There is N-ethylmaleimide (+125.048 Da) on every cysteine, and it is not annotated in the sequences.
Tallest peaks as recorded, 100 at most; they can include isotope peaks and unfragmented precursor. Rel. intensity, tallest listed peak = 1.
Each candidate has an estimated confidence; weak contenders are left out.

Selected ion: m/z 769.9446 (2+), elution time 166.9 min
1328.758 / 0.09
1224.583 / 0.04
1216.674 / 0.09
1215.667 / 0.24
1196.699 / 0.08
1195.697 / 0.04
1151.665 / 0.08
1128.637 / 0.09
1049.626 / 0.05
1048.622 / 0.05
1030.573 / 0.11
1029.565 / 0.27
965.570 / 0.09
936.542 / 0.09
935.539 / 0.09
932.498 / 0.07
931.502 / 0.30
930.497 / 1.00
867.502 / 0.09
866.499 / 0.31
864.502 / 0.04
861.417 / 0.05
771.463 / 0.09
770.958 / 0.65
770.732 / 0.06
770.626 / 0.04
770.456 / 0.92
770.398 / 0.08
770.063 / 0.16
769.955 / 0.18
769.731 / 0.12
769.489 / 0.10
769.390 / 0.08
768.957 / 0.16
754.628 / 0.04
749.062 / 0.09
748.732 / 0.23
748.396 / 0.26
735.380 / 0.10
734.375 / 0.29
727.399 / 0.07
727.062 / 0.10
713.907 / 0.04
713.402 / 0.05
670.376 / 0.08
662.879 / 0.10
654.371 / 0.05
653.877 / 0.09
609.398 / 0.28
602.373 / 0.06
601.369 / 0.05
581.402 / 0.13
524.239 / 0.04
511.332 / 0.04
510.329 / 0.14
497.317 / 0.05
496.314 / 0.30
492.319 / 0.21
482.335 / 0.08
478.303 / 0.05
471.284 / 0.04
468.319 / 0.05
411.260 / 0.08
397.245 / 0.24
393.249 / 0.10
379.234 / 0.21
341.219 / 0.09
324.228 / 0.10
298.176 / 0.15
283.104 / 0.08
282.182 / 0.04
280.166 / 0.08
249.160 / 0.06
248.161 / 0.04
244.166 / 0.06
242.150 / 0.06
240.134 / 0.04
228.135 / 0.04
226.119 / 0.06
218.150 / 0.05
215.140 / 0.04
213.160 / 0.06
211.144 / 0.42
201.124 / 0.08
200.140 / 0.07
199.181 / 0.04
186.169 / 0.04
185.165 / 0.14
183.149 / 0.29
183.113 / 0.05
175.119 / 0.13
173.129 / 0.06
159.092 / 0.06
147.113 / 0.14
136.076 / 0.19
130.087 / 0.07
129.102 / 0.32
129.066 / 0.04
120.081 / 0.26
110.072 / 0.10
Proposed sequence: IPISVVPVPIM[Oxidation]ETK, confident, 99%
Calculated mass: 1537.8790 Da
Precursor error: -2.8 ppm
Explained intensity: 50%
Bonds covered: 10 of 13
From protein: protein O-GlcNAcase (Oga, Q9VDC9)
Position in protein: 454-467
Organism: Drosophila melanogaster
Precursor neutral mass: 1537.875 Da
Stretches of unproven order: P7-V8, P9-I10, M11-E12
Peak identities: y1 (147.113); y2 (248.161); y4 (524.239); y6 (734.375); y8 (930.497); y9 (1029.565); y10 (1128.637); y11 (1215.667); y12 (1328.758); y13^2+ (713.402); b2 (211.144); b3 (324.228); b4 (411.260); b5 (510.329); b6 (609.398); y1-H2O (129.102); y1-NH3 (130.087); y6-CH4SO (670.376); y8-CH4SO (866.499); y9-CH4SO (965.570); y11-CH4SO (1151.665); b4-H2O (393.249); b5-H2O (492.319); a2 (183.149); a5 (482.335); a6 (581.402); PIS-H2O internal (280.166); PIS internal (298.176); PISV internal (397.245); PISVV internal (496.314); PISVV internal iso1 (497.317); b5 iso1 (511.332); y13^2+ iso1 (713.907); y6 iso1 (735.380); y8-CH4SO iso1 (867.502); y8 iso1 (931.502); y8 iso2 (932.498); y9 iso1 (1030.573); y11 iso1 (1216.674)

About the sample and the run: The sample was sourced from Drosophila melanogaster. Experimental condition: strain: S2R+; material: cells; genotype: control knockdown (lacZ dsRNA). Digestion was done with trypsin. Instrument: Q Exactive Plus, HCD.